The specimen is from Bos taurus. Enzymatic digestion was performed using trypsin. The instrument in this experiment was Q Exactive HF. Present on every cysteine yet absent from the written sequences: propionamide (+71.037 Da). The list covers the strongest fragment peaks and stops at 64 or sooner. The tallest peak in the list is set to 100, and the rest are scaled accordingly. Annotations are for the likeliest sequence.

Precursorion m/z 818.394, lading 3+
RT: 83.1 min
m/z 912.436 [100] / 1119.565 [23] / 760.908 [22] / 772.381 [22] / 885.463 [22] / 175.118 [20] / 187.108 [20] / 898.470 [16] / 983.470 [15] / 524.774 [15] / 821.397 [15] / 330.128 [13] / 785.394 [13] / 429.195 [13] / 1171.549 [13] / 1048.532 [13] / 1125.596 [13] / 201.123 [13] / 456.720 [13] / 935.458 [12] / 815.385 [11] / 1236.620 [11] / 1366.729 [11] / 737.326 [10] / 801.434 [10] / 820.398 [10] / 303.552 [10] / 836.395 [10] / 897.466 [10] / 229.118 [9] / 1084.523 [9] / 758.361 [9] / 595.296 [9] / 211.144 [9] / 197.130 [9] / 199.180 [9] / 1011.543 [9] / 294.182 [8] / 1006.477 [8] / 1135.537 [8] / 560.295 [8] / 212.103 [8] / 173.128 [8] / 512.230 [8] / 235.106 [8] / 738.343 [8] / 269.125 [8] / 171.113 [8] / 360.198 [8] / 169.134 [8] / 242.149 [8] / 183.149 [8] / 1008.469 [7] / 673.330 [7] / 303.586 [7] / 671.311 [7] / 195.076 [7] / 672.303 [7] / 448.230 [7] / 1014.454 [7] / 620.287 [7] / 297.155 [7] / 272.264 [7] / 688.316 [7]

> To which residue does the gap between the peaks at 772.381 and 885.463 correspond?
It works out to 113.082, which fits leucine or isoleucine (L/I) (residue mass 113.084).

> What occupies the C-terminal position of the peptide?
Arginine, symbol R.

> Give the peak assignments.
y1 +R	175.12
y3 +SW	448.23
y4 +F	595.30
y5 +Y	758.36
y6 +G	815.39
y7 +P	912.44
y7^2+	456.72
y8 +A	983.47
y9 +T	1084.52
y10 +S	1171.55
b2 +IP	211.14
b7	772.38
b8 +L	885.46
b9 +Y	1048.53
b10 +A	1119.57
a2	183.15
PVEAD internal	512.23

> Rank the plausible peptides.
1) IPVEADFLYAYSTAPGYFSWR - 0.90

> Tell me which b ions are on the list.
b2, b7, b8, b9 and b10.